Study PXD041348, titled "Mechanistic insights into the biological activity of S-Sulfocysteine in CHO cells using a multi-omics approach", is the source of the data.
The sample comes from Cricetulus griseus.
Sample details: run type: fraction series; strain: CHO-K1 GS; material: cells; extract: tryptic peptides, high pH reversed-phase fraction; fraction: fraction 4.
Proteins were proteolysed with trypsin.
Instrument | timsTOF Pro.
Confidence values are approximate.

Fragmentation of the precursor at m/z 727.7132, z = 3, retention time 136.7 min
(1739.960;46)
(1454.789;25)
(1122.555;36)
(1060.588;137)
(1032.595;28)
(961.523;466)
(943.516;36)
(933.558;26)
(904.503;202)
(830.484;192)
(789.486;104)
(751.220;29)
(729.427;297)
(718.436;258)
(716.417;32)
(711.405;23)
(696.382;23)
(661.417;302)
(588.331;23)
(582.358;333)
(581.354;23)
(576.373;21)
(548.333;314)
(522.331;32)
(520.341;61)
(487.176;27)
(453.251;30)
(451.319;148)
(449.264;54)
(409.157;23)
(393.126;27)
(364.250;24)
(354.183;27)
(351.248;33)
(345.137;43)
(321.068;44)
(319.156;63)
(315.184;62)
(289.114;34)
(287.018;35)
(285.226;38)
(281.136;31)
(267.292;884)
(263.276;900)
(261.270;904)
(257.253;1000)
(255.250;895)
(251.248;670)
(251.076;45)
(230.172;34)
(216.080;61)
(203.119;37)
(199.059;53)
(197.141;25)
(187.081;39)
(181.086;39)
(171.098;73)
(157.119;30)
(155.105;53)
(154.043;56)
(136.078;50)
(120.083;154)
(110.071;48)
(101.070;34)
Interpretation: [TMTpro]-SGVLGADGVC[Carbamidomethyl]MTFMK[TMTpro]
Confidence: high, 99%
Also possible: -
Elemental formula: C82[13C]14H159N19[15N]4O27S3
Error: -5.1 ppm
Matched intensity: 32%
Order taken from the database: S1-G2, C10-M11
Explained peaks: b8 961.523; y2 582.358; b3 548.333; b4 661.417; y3 729.427; b5 718.436; b7 904.503; y4 830.484; imm F 120.083; y1 451.319; b9 1060.588; b6 789.486; a3 520.341; b2 449.264; b8-H2O 943.516; a9 1032.595; internal C[Carbamidomethyl]MT 393.126; a1 364.250